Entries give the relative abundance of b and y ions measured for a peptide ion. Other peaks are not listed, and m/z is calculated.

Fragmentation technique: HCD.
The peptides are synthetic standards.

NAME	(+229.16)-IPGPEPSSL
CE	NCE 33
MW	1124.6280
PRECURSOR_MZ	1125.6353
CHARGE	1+
Peak m/z     Relative     label
======================================
306.166      0.010        y3
343.254      0.380        b1
403.219      0.260        y4
440.307      0.030        b2
497.328      0.060        b3
629.314      0.090        y6
686.336      0.050        y7
723.424      0.120        b5
783.388      1.000        y8
907.509      0.010        b7
994.541      0.010        b8

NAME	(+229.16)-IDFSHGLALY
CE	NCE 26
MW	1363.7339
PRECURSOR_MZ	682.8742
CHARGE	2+
Peak m/z     Relative     label
======================================
295.165      0.010        y2
415.224      0.020        b5^2
443.735      0.120        b6^2
458.281      0.010        b2
500.277      0.120        b7^2
535.795      0.290        b8^2
536.308      1.000        y5
592.337      0.050        b9^2
692.382      0.030        b4
829.441      0.030        b5
886.462      0.010        b6

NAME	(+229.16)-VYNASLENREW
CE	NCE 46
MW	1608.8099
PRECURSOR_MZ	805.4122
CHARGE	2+
Peak m/z     Relative     label
======================================
205.097      0.110        y1
329.239      1.000        b1
334.140      0.030        y2
490.241      0.140        y3
492.302      0.560        b2
604.284      0.260        y4
606.345      0.870        b3
677.382      0.530        b4
733.326      0.030        y5
764.414      0.480        b5
846.410      0.050        y6
877.498      0.050        b6
933.442      0.050        y7
1004.480     0.040        y8
1006.541     0.050        b7
1118.522     0.030        y9
1120.584     0.030        b8
1281.586     0.030        y10

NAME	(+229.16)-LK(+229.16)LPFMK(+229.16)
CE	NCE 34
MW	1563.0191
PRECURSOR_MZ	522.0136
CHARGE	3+
Peak m/z     Relative     label
======================================
343.254      0.080        b1
350.760      0.370        b2^2
376.222      0.090        y4^2
376.276      0.130        y1
407.302      1.000        b3^2
455.828      0.050        b4^2
507.316      0.190        y2
529.362      0.250        b5^2
594.883      0.080        b6^2
611.393      0.190        y6^2
654.385      0.100        y3
700.512      0.030        b2
751.437      0.550        y4
813.596      0.060        b3
864.521      0.060        y5

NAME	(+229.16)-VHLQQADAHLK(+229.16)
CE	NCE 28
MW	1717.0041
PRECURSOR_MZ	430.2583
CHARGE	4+
Peak m/z     Relative     label
======================================
233.652      0.210        b2^2
245.184      0.030        y2^2
290.194      0.090        b3^2
313.713      0.290        y3^2
329.239      0.220        b1
349.232      0.630        y4^2
354.224      0.310        b4^2
376.276      0.720        y1
380.551      0.030        y8^3
406.745      0.050        y5^2
410.558      0.170        b9^3
418.253      0.320        b5^2
442.264      0.190        y6^2
453.772      0.100        b6^2
466.298      0.880        b2
489.360      0.970        y2
506.293      0.210        y7^2
511.285      1.000        b7^2
546.804      0.330        b8^2
570.322      0.170        y8^2
579.382      0.260        b3
615.333      0.080        b9^2
626.419      0.090        y3
626.864      0.060        y9^2
697.456      0.030        y4
707.440      0.110        b4
812.483      0.030        y5
883.520      0.020        y6
1092.600     0.030        b8

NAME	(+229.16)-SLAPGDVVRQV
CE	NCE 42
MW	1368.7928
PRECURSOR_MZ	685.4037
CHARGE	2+
Peak m/z     Relative     label
======================================
118.086      0.010        y1
246.145      0.060        y2
317.202      0.660        b1
402.246      0.070        y3
430.286      0.630        b2
435.246      0.020        y8^2
501.314      1.000        y4
562.835      0.140        b9^2
600.383      0.510        y5
626.864      0.020        b10^2
655.398      0.040        b5
715.410      0.020        y6
770.425      0.650        b6
772.431      0.030        y7
869.484      0.390        y8
940.521      0.100        y9
968.561      0.050        b8
1053.605     0.070        y10

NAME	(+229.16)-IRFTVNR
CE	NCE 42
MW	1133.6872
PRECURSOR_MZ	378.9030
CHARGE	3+
Peak m/z     Relative     label
======================================
175.119      1.000        y1
250.181      0.450        b2^2
289.162      0.400        y2
323.716      0.070        b3^2
343.254      0.510        b1
374.239      0.190        b4^2
388.230      0.590        y3
396.727      0.080        y6^2
423.774      0.030        b5^2
480.795      0.070        b6^2
489.278      0.580        y4
499.355      0.020        b2
636.346      0.340        y5
747.471      0.020        b4